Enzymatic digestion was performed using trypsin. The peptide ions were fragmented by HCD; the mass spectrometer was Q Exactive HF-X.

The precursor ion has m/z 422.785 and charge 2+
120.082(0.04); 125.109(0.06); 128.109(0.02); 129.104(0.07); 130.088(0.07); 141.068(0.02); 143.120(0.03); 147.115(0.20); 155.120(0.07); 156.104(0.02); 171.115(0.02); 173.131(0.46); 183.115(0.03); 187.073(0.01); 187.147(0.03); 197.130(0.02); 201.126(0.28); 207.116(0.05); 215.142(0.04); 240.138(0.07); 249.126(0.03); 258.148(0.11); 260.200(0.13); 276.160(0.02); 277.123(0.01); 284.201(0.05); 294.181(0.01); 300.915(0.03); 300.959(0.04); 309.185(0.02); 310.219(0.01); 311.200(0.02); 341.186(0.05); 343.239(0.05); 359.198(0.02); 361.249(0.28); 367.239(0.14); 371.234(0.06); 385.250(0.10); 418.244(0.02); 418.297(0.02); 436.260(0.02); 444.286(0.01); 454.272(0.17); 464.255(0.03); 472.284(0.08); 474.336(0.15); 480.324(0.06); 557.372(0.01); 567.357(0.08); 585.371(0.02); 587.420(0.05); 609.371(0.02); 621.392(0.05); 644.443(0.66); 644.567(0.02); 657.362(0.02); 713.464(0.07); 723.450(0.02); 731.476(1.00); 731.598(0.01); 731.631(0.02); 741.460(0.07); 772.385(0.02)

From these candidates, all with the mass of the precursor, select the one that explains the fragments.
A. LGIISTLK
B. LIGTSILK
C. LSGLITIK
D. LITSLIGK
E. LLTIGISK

C - LSGLITIK. Per candidate, the matched b and y ions number 7 for A, 7 for B, 11 for C, 2 for D and 2 for E.

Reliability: confident
Peak labels: y1-H2O = 129.104, y1-NH3 = 130.088, internal GL-CO = 143.120, y1 = 147.115, internal GL = 171.115, a2 = 173.131, b2-H2O = 183.115, internal IT-CO = 187.147, internal IT-H2O = 197.130, b2 = 201.126, internal IT = 215.142, b3-H2O = 240.138, b3 = 258.148, y2 = 260.200, internal GLI = 284.201, y3-H2O = 343.239, y3 = 361.249, b4 = 371.234, internal GLIT = 385.250, y4 = 474.336, a6 = 557.372, b6-H2O = 567.357, b6 = 585.371, y5 = 587.420, y6 = 644.443, y7-H2O = 713.464, y7 = 731.476